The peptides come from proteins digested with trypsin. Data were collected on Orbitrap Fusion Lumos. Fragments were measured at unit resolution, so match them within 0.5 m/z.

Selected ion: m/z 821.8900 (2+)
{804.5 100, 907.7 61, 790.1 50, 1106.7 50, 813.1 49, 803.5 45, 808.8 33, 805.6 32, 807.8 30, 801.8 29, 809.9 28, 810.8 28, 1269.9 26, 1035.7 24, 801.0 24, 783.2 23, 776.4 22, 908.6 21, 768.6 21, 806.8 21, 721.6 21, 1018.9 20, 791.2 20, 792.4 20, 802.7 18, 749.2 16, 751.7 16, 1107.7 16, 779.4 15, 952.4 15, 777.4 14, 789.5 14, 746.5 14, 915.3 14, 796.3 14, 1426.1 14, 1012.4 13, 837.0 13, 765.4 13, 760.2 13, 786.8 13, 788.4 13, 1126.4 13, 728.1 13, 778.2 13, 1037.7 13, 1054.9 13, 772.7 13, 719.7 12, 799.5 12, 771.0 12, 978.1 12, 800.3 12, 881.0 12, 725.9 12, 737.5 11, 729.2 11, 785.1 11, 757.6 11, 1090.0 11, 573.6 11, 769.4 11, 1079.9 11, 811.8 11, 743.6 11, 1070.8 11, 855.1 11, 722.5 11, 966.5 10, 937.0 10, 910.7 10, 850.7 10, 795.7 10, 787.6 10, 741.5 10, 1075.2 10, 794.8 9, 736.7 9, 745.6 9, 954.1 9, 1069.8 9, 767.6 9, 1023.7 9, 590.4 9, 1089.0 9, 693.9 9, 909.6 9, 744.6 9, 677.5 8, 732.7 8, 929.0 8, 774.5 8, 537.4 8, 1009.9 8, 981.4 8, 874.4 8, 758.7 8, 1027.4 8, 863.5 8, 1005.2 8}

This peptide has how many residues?
It has 15 residues.

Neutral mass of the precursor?
1641.765 Da = 2 × (m/z − 1.00728).

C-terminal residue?
Lysine, i.e. K.

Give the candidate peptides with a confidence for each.
STGQYAQGEFQDIAK, 99%

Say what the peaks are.
721.6 = y6, 850.7 = y7, 907.7 = y8, 1035.7 = y9, 1106.7 = y10, 1269.9 = y11, 537.4 = b5, 590.4 = b6-18, 813.1 = precursor-18^2+, 722.5 = y6 iso1, 908.6 = y8 iso1, 1107.7 = y10 iso1

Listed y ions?
y6, y7, y8, y9, y10 and y11.

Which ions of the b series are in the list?
b5.

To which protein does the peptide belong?
Uncharacterized protein (SELMODRAFT_443338, D8S0J6), residues 188 to 202 (not unique: other genes encoding it, 1).